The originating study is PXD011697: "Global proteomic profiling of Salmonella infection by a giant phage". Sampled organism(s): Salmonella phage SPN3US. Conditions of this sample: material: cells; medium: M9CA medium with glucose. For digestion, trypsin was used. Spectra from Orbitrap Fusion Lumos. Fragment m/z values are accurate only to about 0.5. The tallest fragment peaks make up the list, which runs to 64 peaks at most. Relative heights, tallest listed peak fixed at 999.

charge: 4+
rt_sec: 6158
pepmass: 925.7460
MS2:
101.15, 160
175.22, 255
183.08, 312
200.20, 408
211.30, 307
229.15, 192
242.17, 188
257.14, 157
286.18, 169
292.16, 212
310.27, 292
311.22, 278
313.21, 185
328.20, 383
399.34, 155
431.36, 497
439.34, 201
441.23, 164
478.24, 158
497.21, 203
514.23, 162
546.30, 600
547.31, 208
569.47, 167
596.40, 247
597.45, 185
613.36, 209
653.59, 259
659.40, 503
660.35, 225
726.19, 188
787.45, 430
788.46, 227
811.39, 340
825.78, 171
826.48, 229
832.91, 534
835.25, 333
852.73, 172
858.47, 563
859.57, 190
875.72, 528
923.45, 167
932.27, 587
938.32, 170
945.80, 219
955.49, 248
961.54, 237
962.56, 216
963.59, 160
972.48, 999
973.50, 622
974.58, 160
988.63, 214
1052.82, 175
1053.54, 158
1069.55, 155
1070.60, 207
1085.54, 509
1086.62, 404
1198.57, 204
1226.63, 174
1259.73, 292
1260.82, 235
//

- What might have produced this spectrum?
  LDGNNVGEAALRPSQQVLLQAQQALLNAQIDQQR
Confidence: 99%

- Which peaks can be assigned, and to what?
  175.22 (y1) | 431.36 (y3) | 546.30 (y4) | 659.40 (y5) | 787.45 (y6) | 858.47 (y7) | 972.48 (y8) | 1085.54 (y9) | 1198.57 (y10) | 229.15 (b2) | 286.18 (b3) | 514.23 (b5) | 613.36 (b6) | 875.72 (b17++) | 932.27 (b18++) | 988.63 (b19++) | 1052.82 (b20++) | 955.49 (y8-NH3) | 497.21 (b5-NH3) | 596.40 (b6-NH3) | 923.45 (b10-H2O) | 547.31 (y4 M+1) | 660.35 (y5 M+1) | 788.46 (y6 M+1) | 859.57 (y7 M+1) | 973.50 (y8 M+1) | 1086.62 (y9 M+1)